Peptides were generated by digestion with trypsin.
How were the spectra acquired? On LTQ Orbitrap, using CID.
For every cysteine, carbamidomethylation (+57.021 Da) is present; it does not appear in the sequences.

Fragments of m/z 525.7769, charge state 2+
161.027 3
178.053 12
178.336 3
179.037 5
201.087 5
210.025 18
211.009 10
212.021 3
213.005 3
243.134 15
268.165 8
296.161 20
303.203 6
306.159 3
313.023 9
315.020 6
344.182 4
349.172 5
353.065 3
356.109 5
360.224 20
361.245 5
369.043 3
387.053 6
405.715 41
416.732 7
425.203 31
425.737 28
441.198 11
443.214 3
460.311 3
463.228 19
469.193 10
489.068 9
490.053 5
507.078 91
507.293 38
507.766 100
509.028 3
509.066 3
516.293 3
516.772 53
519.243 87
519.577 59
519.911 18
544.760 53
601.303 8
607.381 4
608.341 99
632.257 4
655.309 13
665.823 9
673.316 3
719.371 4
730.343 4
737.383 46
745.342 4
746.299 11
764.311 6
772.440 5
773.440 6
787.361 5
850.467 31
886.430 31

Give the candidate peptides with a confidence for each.
EALETFGGVK (0.99)

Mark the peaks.
* 201.087 = b2
* 296.161 = b3-H2O
* 303.203 = y3
* 344.182 = internal-LET
* 360.224 = y4
* 416.732 = y8-H2O^2
* 425.203 = b4-H2O
* 425.737 = y8^2
* 443.214 = b4
* 507.293 = y5
* 516.772 = precursor-H2O^2
* 608.341 = y6
* 673.316 = b6-H2O
* 719.371 = y7-H2O
* 730.343 = b7-H2O
* 737.383 = y7
* 787.361 = b8-H2O
* 850.467 = y8
* 886.430 = b9-H2O

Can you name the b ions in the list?
b2 and b4.

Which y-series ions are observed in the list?
y3, y4, y5, y6, y7 and y8.

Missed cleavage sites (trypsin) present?
There are none.

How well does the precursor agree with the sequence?
Using the theoretical m/z of 525.7769, one obtains an error of -0.1 ppm.